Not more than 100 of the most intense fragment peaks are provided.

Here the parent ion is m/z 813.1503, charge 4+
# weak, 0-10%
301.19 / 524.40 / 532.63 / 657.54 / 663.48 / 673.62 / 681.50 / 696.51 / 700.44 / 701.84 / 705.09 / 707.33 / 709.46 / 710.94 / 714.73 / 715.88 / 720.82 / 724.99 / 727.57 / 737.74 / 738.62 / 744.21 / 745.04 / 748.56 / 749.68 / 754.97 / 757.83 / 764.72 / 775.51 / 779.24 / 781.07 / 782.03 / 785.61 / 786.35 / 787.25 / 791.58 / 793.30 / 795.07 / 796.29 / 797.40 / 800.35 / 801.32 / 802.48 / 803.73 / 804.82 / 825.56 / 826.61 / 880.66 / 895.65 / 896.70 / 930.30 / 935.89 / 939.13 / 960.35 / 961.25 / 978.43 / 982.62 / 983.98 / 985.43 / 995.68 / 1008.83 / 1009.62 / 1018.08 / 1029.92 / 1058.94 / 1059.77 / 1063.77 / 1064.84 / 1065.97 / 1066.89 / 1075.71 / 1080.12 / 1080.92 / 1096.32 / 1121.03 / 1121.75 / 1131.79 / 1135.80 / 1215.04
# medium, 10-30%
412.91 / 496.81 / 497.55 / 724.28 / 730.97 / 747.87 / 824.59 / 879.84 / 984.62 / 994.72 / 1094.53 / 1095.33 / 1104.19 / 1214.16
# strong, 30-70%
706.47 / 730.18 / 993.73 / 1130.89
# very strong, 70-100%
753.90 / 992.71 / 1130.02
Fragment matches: 301.19 y3; 412.91 y8++; 496.81 y10++; 706.47 b19+++; 730.18 b20+++; 824.59 y8; 825.56 y8 13C; 879.84 b16++ or y18-H2O++; 992.71 y10; 993.73 y10 13C; 1130.02 b21++
Suggested sequence: KSEEEVKGEESIQGVQTQEAAPAPPEEAPGK, probability 99%
PTMs: none; Error: +1.1 ppm; Intensity explained: 37%

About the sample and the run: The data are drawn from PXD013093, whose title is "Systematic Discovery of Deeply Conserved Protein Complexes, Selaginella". The material is from Selaginella moellendorffii. The sample: run type: fraction series; material: green tissue; extract: native protein extract, size exclusion chromatography; fraction: SEC fraction 04. The protease used was trypsin. Instrument | Orbitrap Fusion Lumos. Fragment tolerance: 0.5 m/z.